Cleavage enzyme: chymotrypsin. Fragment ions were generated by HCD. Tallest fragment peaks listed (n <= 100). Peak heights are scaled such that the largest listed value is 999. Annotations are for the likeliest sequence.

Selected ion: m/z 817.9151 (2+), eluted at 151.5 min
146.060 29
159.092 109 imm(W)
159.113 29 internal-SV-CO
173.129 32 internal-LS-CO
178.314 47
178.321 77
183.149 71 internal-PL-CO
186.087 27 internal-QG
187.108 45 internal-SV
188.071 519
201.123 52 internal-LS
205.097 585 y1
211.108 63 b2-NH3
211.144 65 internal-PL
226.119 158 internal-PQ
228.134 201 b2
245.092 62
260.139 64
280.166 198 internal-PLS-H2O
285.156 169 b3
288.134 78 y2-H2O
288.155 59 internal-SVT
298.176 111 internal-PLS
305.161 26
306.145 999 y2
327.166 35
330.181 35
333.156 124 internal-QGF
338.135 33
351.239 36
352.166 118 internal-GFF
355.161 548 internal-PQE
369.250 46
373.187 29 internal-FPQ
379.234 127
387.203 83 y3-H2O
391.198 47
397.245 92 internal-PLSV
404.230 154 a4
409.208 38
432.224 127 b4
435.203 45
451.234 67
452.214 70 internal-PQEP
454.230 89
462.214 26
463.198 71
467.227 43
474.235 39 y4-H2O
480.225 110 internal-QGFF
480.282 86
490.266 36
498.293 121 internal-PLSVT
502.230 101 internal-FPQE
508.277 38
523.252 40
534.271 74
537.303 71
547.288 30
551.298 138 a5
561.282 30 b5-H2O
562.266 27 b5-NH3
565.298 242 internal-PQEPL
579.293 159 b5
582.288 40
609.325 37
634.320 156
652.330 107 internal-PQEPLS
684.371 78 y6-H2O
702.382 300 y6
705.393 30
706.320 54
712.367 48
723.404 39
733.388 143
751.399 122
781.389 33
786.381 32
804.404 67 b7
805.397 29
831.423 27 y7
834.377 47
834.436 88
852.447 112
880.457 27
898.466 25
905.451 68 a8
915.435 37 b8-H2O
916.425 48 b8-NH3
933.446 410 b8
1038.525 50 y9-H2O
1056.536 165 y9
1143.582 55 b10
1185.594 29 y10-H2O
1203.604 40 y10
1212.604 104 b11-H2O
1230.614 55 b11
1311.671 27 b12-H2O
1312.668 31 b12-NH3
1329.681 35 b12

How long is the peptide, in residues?
Peptide length = 14 residues.

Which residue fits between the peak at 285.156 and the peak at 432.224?
The spacing of 147.068 matches phenylalanine (F), whose residue mass is 147.068.

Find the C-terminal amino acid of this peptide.
Residue: tryptophan (W).

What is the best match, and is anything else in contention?
1. VQGFFPQEPLSVTW (confidence 0.99)

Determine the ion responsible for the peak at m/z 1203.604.
The ion observed at m/z 1203.604 is y10. It represents the last 10 residues (FPQEPLSVTW), charge 1+.

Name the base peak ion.
m/z 306.145 is due to y2, that is, the last 2 residues (TW), charge 1+.

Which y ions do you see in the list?
y1, y2, y6, y7, y9 and y10.

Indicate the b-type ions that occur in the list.
b2, b3, b4, b5, b7, b8, b10, b11 and b12.